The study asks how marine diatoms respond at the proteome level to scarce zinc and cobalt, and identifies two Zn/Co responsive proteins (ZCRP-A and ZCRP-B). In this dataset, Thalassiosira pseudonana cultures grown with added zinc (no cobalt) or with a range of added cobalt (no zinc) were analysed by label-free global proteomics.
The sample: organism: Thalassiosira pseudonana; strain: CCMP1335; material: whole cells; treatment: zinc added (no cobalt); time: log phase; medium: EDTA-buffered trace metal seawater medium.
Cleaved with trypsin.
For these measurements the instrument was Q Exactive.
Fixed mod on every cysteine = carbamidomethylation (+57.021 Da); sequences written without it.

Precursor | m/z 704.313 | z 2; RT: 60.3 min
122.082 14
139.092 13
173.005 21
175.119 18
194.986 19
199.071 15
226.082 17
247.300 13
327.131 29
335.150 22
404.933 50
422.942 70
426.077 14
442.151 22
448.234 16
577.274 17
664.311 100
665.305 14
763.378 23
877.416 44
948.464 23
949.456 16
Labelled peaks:
m/z 175.12: y1 +R
m/z 335.15: y2 +C
m/z 448.23: y3 +I
m/z 577.27: y4 +E
m/z 664.31: y5 +S
m/z 763.38: y6 +V
m/z 877.42: y7 +N
m/z 948.46: y8 +A
m/z 226.08: b2-H2O
m/z 327.13: b3-H2O
Matches:
1. ENTDANVSEICR [0.99]
Mods: only the fixed ones
Formula: C54H90N18O24S
Explained intensity: 52%
Cleavages seen: 8 of 11
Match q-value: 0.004
Source protein: DUF305 domain-containing protein (THAPSDRAFT_bd1757, B8LE04)
Measured neutral mass: 1406.611 Da
Specificity: one end was not made by the enzyme